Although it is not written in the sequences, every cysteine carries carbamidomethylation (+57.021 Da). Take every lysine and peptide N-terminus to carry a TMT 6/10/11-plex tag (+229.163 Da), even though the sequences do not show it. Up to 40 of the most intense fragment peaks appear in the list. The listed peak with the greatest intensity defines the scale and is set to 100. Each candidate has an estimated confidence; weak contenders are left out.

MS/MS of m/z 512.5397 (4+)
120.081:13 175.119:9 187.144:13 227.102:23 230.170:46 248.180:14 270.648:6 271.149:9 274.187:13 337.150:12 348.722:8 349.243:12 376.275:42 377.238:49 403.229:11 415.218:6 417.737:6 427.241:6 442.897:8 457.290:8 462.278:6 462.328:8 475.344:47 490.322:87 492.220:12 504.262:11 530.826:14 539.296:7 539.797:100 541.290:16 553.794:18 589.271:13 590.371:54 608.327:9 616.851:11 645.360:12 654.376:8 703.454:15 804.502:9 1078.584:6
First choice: FIPHEN(-17.03)GVHTIDVK
ID confidence: moderate
Observed mass: 2046.130 Da
Annotated peaks:
120.081: Imm-F
230.170: cleaved tag
349.243: a(1)
376.275: y(1)
377.238: b(1)
415.218: b(9)³⁺
427.241: b(5)²⁺
462.278: y(6)-H2O²⁺
462.328: a(2)
475.344: y(2)
490.322: b(2)
504.262: b(7)²⁺
553.794: b(8)²⁺
590.371: y(3)
703.454: y(4)
804.502: y(5)

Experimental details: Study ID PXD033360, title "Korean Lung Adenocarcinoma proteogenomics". The sample was sourced from Homo sapiens. Sample conditions: material: lung tissue; clinical group: never-smoker lung adenocarcinoma without EGFR or ALK alteration; extract: tryptic peptides, high-pH reversed-phase fraction, global proteome; fraction: 12. The sample was digested using trypsin. Fragmentation by HCD; spectra measured on Q Exactive.